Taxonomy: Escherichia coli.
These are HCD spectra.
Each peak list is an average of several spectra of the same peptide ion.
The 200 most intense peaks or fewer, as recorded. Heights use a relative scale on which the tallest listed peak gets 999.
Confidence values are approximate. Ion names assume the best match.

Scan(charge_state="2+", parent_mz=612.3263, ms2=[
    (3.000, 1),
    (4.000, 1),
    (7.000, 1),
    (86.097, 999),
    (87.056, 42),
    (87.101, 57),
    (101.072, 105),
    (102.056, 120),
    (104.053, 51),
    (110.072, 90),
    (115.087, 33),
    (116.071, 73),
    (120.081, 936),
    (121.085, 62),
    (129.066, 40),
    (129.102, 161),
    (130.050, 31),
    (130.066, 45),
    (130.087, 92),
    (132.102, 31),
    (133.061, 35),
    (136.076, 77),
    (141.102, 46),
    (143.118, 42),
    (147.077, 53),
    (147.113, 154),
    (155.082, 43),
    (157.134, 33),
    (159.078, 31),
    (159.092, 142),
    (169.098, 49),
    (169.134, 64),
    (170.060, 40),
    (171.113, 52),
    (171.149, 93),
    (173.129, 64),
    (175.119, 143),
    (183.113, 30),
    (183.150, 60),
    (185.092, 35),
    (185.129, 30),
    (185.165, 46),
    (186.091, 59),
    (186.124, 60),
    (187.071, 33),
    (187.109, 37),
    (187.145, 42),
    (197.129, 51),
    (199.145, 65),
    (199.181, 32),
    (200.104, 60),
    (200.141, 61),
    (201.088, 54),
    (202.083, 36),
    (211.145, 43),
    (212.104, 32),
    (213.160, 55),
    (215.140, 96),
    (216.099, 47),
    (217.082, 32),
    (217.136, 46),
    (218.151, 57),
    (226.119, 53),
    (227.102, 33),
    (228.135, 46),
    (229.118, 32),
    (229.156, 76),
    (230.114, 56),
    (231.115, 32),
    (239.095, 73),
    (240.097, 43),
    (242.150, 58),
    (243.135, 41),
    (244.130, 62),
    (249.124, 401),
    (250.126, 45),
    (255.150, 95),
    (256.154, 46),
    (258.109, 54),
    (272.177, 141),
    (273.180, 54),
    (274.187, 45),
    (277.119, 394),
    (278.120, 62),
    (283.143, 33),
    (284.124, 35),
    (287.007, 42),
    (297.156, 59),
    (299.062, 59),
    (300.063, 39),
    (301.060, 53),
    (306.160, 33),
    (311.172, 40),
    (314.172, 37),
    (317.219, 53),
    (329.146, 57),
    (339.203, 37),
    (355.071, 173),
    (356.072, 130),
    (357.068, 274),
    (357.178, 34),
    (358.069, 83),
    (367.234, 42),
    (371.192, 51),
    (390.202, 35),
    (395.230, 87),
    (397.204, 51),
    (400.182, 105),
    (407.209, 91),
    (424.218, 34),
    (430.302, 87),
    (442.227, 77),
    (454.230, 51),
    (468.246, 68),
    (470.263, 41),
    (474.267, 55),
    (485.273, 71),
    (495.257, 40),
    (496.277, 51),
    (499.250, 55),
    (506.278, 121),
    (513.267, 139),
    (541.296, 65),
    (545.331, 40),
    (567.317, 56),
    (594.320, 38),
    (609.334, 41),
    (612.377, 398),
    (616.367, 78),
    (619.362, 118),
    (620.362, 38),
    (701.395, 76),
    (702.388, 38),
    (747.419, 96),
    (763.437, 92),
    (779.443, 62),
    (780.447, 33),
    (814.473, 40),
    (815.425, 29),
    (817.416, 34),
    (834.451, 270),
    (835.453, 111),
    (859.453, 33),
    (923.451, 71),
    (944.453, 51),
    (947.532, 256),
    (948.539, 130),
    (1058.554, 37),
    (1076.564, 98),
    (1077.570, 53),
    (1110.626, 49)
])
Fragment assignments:
ion	m/z
imm(L/I)	86.097
imm(L/I) iso1	87.101
imm(Q)	101.072
imm(E)	102.056
imm(M)	104.053
imm(F)	120.081
imm(F) iso1	121.085
y1	175.119
internal-LV-CO	185.165
internal-LV	213.160
internal-EL-CO	215.140
internal-SQ	216.099
internal-QL	242.150
internal-EL	243.135
a2	249.124
a2 iso1	250.126
b2	277.119
b2 iso1	278.120
y2	306.160
b3	390.202
y3	407.209
y8++	474.267
y4	506.278
y5	619.362
y5 iso1	620.362
y6	747.419
y7	834.451
y7 iso1	835.453
y8	947.532
y8 iso1	948.539
y9-H2O	1058.554
y9	1076.564
y9 iso1	1077.570
Candidate sequences: {"FELSQLVTMR": "99%"}
Explained intensity: 42%; Bond coverage: 9 of 9; Order not shown by the fragments: none